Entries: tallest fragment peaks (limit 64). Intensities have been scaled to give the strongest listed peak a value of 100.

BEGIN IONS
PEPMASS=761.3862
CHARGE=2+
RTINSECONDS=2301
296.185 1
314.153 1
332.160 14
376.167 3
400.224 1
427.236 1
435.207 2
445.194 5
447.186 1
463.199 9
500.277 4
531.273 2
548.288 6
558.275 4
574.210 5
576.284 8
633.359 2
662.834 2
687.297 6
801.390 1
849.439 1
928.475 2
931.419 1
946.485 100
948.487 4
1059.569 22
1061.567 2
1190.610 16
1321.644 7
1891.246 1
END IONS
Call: SLMMLPTDMEIIK
Match confidence: 99%
Alternatives: none in contention
Modified residues: none
Monoisotopic mass: 1520.7652 Da
Backbone bonds with an ion: 6 of 12
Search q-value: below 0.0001
Organism: Periconia digitata
Observed mass: 1520.758 Da
Order taken from the database: S1-L2, T7-D8, M9-K13
Fragment matches:
- b3-H2O, 314.153
- b3, 332.160
- int. LMM, 376.167
- a4, 435.207
- b4-H2O, 445.194
- b4, 463.199
- a5, 548.288
- b5-H2O, 558.275
- int. PTDME, 574.210
- b5, 576.284
- y5, 633.359
- int. PTDMEI, 687.297
- y7, 849.439
- y8-H2O, 928.475
- y8, 946.485
- y9, 1059.569
- y10, 1190.610
- y11, 1321.644

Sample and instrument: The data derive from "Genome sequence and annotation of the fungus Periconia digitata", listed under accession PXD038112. The sample under study is from Periconia digitata. Sample details: strain: Y3 (CNCM I-4278); material: mycelium. Digestion of the proteins employed trypsin. Data were collected on timsTOF Pro.